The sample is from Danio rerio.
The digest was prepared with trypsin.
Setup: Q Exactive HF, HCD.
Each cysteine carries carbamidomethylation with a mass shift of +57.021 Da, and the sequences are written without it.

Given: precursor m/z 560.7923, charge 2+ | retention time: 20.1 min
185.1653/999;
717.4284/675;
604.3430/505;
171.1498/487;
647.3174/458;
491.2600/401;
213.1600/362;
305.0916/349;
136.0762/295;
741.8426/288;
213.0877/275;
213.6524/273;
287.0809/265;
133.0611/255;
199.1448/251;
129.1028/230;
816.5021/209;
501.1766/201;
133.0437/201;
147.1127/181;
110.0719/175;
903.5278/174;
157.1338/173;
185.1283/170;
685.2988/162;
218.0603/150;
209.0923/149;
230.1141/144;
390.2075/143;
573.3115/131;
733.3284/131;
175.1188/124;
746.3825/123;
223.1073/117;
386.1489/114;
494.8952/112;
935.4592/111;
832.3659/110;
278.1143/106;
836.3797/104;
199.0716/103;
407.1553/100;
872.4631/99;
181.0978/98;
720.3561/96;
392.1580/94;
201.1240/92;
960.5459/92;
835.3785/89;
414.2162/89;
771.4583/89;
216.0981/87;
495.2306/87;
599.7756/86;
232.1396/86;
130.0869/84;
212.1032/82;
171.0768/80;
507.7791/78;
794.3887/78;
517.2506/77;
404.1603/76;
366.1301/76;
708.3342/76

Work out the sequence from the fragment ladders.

The precursor ion (m/z 560.7923, charge 2+) has a neutral mass of 1119.570 Da.

y ladder (C-terminus first), start = water + proton (19.018):
y1 175.1188: +156.1010 = R
y? 390.2075: +215.0887 = possibly N + T, or Q + S (order not shown)
y? 491.2600: +101.0525 = T
y? 604.3430: +113.0830 = L/I
y? 717.4284: +113.0854 = L/I
y? 816.5021: +99.0737 = V
y? 903.5278: +87.0257 = S
y? 960.5459: +57.0181 = G
Last y ion to whole peptide (MH+): 160.03 = C(+57.02)

b ladder as read from the N-terminus, with a proton (1.007) as the base:
b2 218.0603: +217.0530 = possibly C(+57.02) + G (order not shown)
b3 305.0916: +87.0313 = S
b4 404.1603: +99.0687 = V
b5 517.2506: +113.0903 = L/I

So far the sequence reads CGSVLLT[215.0887 Da]R, with masses in place of the unread parts. L stands for leucine or isoleucine, which have the same mass.

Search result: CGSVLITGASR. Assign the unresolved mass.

Gap 215.0887 -> GAS (215.091)
Peptide mass: 1119.571 Da (calculated).

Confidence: almost certain, 99%
Peak labels:
- y7, 717.4284
- y6, 604.3430
- y5, 491.2600
- b3, 305.0916
- b3-H2O, 287.0809
- y8, 816.5021
- a1, 133.0437
- y9, 903.5278
- b2, 218.0603
- TGA internal, 230.1141
- y4, 390.2075
- y1, 175.1188
- b4-H2O, 386.1489
- y10, 960.5459
- GAS internal, 216.0981
- TGA-H2O internal, 212.1032
- b5, 517.2506
- b4, 404.1603